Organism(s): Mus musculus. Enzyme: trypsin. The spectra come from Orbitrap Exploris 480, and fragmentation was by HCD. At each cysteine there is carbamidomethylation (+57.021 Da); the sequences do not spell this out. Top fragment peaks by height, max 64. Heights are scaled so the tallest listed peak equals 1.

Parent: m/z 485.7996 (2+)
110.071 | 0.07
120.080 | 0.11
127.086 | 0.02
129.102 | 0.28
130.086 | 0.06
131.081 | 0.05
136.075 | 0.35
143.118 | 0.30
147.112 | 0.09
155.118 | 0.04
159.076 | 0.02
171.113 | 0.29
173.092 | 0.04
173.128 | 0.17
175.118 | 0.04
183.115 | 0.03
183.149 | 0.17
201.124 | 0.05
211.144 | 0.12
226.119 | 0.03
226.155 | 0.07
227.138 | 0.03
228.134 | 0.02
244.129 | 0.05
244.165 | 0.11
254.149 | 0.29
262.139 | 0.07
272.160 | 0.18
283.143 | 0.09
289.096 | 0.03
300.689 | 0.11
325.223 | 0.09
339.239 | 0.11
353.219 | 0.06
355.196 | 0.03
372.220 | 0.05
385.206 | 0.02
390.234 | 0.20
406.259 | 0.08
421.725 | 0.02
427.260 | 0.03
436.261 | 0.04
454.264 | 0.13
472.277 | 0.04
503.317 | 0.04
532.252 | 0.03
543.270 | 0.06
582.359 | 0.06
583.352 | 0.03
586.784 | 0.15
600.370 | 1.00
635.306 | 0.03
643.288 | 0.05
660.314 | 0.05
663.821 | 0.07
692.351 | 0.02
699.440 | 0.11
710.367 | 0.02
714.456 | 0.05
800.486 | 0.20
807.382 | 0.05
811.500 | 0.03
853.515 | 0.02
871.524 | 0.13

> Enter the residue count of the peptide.
Residue count: 9.

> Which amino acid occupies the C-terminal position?
K (lysine).

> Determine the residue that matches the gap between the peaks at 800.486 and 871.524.
The residue mass of alanine (A) is 71.037, which matches the gap of 71.038.

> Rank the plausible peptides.
VATVPIKDK [99%]

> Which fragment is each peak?
129.102: y1-H2O, 130.086: y1-NH3, 143.118: a2, 147.112: y1, 171.113: b2, 173.092: int AT, 173.128: int TV-CO, 183.149: int PI-CO, 201.124: int TV, 211.144: int PI, 244.129: y2-H2O, 244.165: a3, 254.149: b3-H2O, 262.139: y2, 272.160: b3, 300.689: y5++, 339.239: int PIK, 353.219: b4-H2O, 372.220: y3-H2O, 390.234: y3, 427.260: y8-H2O++, 436.261: y8++, 454.264: int PIKD, 503.317: y4, 582.359: y5-H2O, 600.370: y5, 699.440: y6, 800.486: y7, 853.515: y8-H2O, 871.524: y8

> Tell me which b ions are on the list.
b2 and b3.

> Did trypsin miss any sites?
1, after K7.

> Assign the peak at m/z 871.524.
The ion at m/z 871.524 is y8, corresponding to the last 8 residues (ATVPIKDK), charge 1+.

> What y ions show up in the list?
y1, y2, y3, y4, y5, y6, y7 and y8.